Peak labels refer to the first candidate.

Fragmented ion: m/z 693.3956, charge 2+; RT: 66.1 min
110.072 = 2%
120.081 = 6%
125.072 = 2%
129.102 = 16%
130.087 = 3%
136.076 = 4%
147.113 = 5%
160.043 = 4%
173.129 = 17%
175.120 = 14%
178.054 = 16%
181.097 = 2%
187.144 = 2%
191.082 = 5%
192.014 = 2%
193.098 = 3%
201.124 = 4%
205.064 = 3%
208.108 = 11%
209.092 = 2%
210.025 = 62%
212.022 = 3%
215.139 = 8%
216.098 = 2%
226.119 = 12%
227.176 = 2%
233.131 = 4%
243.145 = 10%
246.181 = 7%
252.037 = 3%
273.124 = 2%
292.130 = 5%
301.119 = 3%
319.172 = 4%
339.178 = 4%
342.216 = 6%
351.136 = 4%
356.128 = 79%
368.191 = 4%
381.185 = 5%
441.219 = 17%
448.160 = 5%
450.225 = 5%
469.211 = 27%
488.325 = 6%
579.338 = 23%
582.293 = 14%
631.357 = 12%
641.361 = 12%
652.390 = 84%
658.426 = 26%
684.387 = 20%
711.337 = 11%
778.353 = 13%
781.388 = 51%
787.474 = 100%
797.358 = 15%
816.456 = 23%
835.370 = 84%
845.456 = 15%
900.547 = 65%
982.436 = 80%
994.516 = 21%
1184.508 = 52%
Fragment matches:
y1 +K: 147.113
y2 +V: 246.181
y4 +NK: 488.325
y6 +AV: 658.426
y7 +E: 787.474
y8 +L: 900.547
b2 +QP: 226.119
y1-H2O: 129.102
y1-NH3: 130.087
b2-H2O: 208.108
b2-NH3: 209.092
b3-NH3: 356.128
b4-NH3: 469.211
b5-NH3: 582.293
b6-NH3: 711.337
b7-H2O: 781.388
b9-H2O: 994.516
prec-H2O++: 684.387
int. LL: 227.176
int. NK: 243.145
int. VNK: 342.216
Proposed sequence: QPM(ox)LLEAVNKVK, probability 99%
Formula: C61H108N16O18S
Theoretical neutral mass: 1384.7748 Da
Protein: Peroxisomal biogenesis factor 11 (CHLRE_06g263300v5, A0A2K3DMT5)
Residues the ladder does not order: Q1-P2, M3-L4, A7-V8, N9-K10

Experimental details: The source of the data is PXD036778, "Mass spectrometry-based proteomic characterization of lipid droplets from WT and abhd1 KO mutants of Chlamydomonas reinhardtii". The sample under study is from Chlamydomonas reinhardtii. Conditions of this sample: material: isolated lipid droplets; treatment: nitrogen starvation; genotype: abhd1-1 knockout. Cleavage enzyme: trypsin. The instrument was Q Exactive HF.